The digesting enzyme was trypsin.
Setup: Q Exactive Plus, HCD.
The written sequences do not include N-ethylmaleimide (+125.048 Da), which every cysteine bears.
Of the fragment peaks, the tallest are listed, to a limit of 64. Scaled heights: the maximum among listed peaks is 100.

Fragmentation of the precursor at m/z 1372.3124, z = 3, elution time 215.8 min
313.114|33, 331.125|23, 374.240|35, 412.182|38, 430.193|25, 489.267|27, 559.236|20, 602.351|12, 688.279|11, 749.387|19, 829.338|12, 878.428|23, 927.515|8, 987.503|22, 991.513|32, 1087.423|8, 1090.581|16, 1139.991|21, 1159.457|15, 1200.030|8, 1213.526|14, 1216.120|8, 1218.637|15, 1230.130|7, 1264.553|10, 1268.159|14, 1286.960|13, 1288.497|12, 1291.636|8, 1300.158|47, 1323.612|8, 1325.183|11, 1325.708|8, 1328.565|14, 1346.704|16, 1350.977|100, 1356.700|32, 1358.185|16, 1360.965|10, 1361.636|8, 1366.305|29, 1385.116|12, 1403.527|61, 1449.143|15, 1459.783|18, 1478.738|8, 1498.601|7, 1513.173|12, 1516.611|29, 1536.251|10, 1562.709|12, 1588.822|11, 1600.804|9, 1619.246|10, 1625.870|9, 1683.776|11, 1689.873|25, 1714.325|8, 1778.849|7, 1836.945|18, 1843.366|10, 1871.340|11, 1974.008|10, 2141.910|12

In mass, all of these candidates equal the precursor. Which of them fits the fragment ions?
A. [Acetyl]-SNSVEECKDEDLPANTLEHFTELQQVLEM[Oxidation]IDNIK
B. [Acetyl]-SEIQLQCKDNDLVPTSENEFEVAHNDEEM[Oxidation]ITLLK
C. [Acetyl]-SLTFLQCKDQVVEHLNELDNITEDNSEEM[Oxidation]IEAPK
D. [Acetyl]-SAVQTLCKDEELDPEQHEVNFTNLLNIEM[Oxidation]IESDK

[Acetyl]-SNSVEECKDEDLPANTLEHFTELQQVLEM[Oxidation]IDNIK, candidate A.

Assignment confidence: 0.99
Peak labels: 313.114 [b3-H2O] | 331.125 [b3] | 374.240 [y3] | 412.182 [b4-H2O] | 430.193 [b4] | 489.267 [y4] | 559.236 [b5] | 602.351 [y5] | 688.279 [b6] | 749.387 [y6] | 878.428 [y7] | 927.515 [y8-CH4SO] | 987.503 [y16 2+] | 991.513 [y8] | 1090.581 [y9] | 1139.991 [b19 2+] | 1159.457 [b9] | 1213.526 [b20 2+] | 1216.120 [y20 2+] | 1218.637 [y10] | 1268.159 [y22-CH4SO 2+] | 1288.497 [b10] | 1291.636 [y22-NH3 2+] | 1300.158 [y22 2+] | 1328.565 [b22 2+] | 1346.704 [y11] | 1350.977 [precursor-CH4SO 3+] | 1356.700 [y23 2+] | 1366.305 [precursor-H2O 3+] | 1385.116 [b23 2+] | 1403.527 [b11] | 1449.143 [b24 2+] | 1459.783 [y12] | 1478.738 [y25 2+] | 1498.601 [b12-H2O] | 1513.173 [b25 2+] | 1516.611 [b12] | 1536.251 [y26 2+] | 1562.709 [b26 2+] | 1588.822 [y13] | 1619.246 [b27 2+] | 1625.870 [y14-CH4SO] | 1683.776 [b28 2+] | 1689.873 [y14] | 1714.325 [y28 2+] | 1778.849 [y29 2+] | 1836.945 [y15] | 1843.366 [y30 2+] | 1871.340 [b31 2+] | 1974.008 [y16] | 2141.910 [b18]